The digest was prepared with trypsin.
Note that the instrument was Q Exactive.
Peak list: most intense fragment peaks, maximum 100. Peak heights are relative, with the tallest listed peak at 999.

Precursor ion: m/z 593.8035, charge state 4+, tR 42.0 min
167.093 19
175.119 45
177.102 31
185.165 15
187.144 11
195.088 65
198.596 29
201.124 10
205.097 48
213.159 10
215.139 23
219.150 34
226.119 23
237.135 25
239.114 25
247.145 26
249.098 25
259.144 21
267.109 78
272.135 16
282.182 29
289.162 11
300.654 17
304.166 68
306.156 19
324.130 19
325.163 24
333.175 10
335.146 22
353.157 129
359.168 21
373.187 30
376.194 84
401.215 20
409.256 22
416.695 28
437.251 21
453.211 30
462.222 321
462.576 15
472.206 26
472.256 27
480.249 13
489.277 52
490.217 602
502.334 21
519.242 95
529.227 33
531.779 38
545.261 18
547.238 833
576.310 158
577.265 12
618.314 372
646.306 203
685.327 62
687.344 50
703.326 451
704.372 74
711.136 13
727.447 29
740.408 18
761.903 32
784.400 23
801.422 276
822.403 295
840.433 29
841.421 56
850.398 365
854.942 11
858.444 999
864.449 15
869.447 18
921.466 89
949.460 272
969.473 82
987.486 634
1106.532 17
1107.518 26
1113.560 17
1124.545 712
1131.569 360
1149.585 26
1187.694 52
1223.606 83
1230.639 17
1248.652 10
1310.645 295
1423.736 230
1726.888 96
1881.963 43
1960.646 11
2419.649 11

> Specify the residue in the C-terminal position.
Residue: arginine (R).

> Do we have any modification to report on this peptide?
No, none.

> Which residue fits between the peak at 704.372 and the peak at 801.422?
Subtraction gives 97.050, which matches the residue mass of proline (P) (97.053).

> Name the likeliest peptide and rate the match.
HGTGHGVGFVLSVHEGPQSISNR, 99%

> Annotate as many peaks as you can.
167.093	a2
175.119	y1
177.102	internal-GF-CO
185.165	internal-VL-CO
195.088	b2
201.124	internal-LS
205.097	internal-GF
213.159	internal-VL
219.150	internal-FV-CO
226.119	internal-PQ
237.135	internal-VH
239.114	internal-HE-CO
247.145	internal-FV
249.098	internal-HE-H2O
267.109	internal-HE
272.135	y2-NH3
289.162	y2
304.166	internal-VGF
324.130	internal-HEG
325.163	a4
335.146	b4-H2O
353.157	b4
359.168	y3-NH3
376.194	y3
401.215	y7++
416.695	b9-H2O++
437.251	internal-LSVH
453.211	internal-SVHE
462.222	a5
462.576	b14+++
472.206	b5-H2O
472.256	y4-NH3
489.277	y4
490.217	b5
519.242	a6
529.227	b6-H2O
531.779	b11++
547.238	b6
576.310	y5
618.314	a7
646.306	b7
687.344	y6-NH3
703.326	b8
704.372	y6
761.903	y14++
784.400	y7-NH3
801.422	y7
822.403	a9
840.433	y8-H2O
841.421	y8-NH3
850.398	b9
854.942	y16-H2O++
858.444	y8
921.466	a10
949.460	b10
969.473	y9-H2O
987.486	y9
1106.532	y10-H2O
1107.518	y10-NH3
1124.545	y10
1131.569	b12-H2O
1149.585	b12
1223.606	y11
1230.639	b13-H2O
1248.652	b13
1310.645	y12
1423.736	y13
1726.888	y16

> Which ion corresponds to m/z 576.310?
The signal at m/z 576.310 corresponds to y5, namely the last 5 residues (SISNR), charge 1+.

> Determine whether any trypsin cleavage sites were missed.
None.

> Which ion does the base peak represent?
At m/z 858.444 the ion is y8, which denotes the last 8 residues (GPQSISNR), charge 1+.